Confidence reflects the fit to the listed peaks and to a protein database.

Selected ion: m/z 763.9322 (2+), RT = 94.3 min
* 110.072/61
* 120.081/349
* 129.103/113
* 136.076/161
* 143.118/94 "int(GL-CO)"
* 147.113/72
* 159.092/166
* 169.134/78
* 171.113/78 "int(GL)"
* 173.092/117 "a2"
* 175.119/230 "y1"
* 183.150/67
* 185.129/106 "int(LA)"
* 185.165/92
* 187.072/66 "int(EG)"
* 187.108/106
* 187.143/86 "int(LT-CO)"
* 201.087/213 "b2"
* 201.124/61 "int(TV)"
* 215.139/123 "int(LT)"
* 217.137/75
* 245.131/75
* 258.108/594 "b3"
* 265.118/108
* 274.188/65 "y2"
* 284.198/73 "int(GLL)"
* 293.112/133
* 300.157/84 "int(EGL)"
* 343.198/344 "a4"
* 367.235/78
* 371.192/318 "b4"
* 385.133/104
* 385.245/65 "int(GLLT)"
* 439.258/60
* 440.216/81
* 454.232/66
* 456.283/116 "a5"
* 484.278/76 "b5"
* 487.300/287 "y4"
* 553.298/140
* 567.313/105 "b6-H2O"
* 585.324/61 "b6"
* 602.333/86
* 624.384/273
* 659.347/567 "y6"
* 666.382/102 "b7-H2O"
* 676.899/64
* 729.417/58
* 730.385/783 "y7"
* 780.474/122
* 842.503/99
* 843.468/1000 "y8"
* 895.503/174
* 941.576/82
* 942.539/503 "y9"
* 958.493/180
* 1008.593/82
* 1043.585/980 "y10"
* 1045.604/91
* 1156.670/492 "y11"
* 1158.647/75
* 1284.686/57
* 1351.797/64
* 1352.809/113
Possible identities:
1) AEGLLTVLAGDNVVR - secure
Elemental formula: C66H115N19O22
Monoisotopic mass: 1525.8464 Da
Precursor mass error: +2.3 ppm
Cleavages seen: 11 of 14
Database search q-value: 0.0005
Observed mass: 1525.850 Da
Order taken from the database: A1-E2, G10-D11, N12-V13

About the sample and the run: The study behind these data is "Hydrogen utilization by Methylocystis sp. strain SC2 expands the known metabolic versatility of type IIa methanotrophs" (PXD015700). The sample under study is from Methylocystis hydrogenophila. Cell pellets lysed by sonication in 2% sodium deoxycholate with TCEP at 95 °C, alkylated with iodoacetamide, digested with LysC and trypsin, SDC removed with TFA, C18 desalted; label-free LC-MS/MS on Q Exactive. Experimental condition: strain: SC2; material: cells. Proteins were digested with trypsin. Acquisition instrument: Q Exactive.